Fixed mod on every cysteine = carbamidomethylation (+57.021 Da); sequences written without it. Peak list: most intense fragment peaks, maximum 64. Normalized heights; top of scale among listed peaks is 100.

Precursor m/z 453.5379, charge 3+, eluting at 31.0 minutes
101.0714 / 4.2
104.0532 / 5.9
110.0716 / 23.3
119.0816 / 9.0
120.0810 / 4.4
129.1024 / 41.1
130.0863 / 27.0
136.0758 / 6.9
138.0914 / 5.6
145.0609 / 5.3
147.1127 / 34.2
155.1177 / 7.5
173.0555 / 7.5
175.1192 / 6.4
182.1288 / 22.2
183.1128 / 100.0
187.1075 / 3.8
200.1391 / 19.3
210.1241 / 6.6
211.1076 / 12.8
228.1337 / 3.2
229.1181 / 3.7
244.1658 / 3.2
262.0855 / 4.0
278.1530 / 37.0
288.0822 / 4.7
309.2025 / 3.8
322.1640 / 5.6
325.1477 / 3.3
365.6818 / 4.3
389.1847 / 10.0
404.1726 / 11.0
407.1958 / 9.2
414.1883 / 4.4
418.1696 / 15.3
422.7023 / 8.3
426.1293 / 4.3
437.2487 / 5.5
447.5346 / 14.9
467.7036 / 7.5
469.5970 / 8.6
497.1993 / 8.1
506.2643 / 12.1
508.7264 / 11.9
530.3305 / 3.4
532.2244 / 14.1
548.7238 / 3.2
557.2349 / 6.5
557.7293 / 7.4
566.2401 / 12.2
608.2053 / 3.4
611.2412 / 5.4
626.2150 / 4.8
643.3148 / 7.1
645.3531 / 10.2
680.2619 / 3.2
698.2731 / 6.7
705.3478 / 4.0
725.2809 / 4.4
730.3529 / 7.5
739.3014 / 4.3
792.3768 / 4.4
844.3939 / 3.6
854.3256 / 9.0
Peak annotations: 101.0714 = a1 | 104.0532 = Imm-M | 110.0716 = Imm-H | 129.1024 = y1-H2O | 130.0863 = y1-NH3 | 145.0609 = int. DG-CO | 147.1127 = y1 | 173.0555 = int. DG | 200.1391 = a2 | 210.1241 = b2-H2O | 211.1076 = b2-NH3 | 228.1337 = b2 | 229.1181 = int. VE | 278.1530 = y2 | 288.0822 = int. DGD | 322.1640 = y5++ | 325.1477 = b3-H2O | 365.6818 = y6++ | 389.1847 = y3-H2O | 407.1958 = y3 | 414.1883 = y7-NH3++ | 418.1696 = b8-H2O++ | 422.7023 = y7++ | 447.5346 = prec-H2O+++ | 467.7036 = b9-H2O++ | 497.1993 = b5-H2O | 506.2643 = y4 | 508.7264 = y9++ | 532.2244 = b10-H2O++ | 557.2349 = y10-H2O++ | 557.7293 = y10-NH3++ | 566.2401 = y10++ | 611.2412 = b6-H2O | 698.2731 = b7-H2O | 730.3529 = y6 | 844.3939 = y7
Proposed peptide: QVDGDNSHVEMK (confidence 99%)
Modified residues: none | Chemical formula: C54H87N17O22S | Calculated mass: 1357.5932 Da | Explained intensity: 61% | Cleavages seen: 9 of 11 | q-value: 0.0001 | Species: Mus musculus

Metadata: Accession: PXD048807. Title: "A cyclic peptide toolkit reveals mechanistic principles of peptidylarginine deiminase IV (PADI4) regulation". The sample material stems from Mus musculus. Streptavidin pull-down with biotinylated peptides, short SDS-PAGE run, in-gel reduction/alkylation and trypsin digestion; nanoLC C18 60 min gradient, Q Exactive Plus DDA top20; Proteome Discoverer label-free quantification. Experimental condition: strain: E14 mouse embryonic stem cells; material: cell lysate; genotype: stable expression of human PADI4; extract: cyclic peptide pull-down. Digest: trypsin. Tandem mass spectra were obtained by HCD.